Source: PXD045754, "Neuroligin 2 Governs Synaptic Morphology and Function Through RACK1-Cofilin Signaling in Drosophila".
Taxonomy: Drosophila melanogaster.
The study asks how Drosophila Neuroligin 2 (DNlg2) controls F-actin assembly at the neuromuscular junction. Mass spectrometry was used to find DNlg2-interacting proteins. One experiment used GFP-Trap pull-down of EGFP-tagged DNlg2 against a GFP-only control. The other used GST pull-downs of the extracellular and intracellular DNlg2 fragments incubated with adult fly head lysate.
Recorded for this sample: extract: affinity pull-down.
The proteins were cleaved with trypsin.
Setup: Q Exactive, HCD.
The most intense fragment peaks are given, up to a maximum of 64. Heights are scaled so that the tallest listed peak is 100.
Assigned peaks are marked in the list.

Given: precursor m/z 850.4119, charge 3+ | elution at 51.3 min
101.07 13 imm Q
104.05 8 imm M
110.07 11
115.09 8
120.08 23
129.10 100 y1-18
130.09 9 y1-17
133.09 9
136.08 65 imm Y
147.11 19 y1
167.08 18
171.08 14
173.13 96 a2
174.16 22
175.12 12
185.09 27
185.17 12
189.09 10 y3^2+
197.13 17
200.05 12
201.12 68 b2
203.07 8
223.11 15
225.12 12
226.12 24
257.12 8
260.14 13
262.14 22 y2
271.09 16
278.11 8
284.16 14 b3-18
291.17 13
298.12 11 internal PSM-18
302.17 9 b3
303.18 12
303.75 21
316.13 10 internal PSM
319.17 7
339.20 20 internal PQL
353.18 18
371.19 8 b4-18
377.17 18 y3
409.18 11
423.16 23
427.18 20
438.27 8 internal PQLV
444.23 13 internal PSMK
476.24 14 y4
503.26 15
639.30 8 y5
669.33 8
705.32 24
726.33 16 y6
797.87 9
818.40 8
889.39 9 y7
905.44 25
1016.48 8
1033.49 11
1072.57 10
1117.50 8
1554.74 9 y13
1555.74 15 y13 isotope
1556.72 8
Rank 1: SLTSYPSMKPQLVNNYSYVDDK - 0.90
Modified residues: none | Calculated mass: 2548.2156 Da | Mass error: -0.7 ppm | Matched intensity: 52% | Cleavages seen: 10 of 21 | Taxon: Drosophila melanogaster